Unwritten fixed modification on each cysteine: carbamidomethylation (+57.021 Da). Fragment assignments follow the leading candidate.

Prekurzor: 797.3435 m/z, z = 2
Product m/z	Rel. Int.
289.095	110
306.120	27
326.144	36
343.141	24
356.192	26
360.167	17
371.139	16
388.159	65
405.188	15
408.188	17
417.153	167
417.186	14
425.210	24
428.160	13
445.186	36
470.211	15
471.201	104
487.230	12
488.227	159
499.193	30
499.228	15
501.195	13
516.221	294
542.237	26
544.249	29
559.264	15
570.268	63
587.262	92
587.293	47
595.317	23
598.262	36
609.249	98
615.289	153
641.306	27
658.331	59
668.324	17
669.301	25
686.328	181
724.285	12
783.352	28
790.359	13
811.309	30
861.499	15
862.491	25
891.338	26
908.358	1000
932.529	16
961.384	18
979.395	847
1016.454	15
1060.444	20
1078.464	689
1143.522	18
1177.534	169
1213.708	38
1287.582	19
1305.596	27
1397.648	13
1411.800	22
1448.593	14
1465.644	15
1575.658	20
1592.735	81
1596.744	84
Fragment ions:
y8: 908.358
y9: 979.395
y10: 1078.464
b5: 516.221
b7: 686.328
y11: 1177.534
b4: 417.153
a5: 488.227
b6: 615.289
b3: 289.095
y5: 609.249
a7: 658.331
a6: 587.293
int GCQV: 445.186
b6-NH3: 598.262
b5-NH3: 499.193
y7: 811.309
y12: 1305.596
y8-NH3: 891.338
b7-NH3: 669.301
y10-H2O: 1060.444
y12-H2O: 1287.582
y9-H2O: 961.384
b7-H2O: 668.324
y13: 1465.644
y13-NH3: 1448.593
int CQVV: 487.230
y6: 724.285
Putative peptide: AGCQVVAPSDMMDGR
How sure: almost certain
PTMs: only the fixed ones
Calculated monoisotopic mass: 1592.6745 Da
Mass error: -1.3 ppm
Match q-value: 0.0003
From protein: Delta-aminolevulinic acid dehydratase (Alad, P10518)
Protein positions: 160-174
Protein's organism: Mus musculus
Stretches of unproven order: A1-G2, M11-R15

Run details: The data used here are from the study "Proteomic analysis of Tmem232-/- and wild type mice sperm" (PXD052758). In terms of species, the sample is from Mus musculus. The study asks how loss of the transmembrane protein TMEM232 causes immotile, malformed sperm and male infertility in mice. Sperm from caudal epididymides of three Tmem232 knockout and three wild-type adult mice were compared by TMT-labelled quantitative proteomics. Experimental condition: material: sperm from caudal epididymis; time: 8 weeks old; multiplexed genotypes: Tmem232 knockout and wild type. Enzymatic digestion was performed using trypsin. Source instrument: timsTOF Pro. Processing: isotope clusters collapsed and converted to charge 1; other peaks left as measured.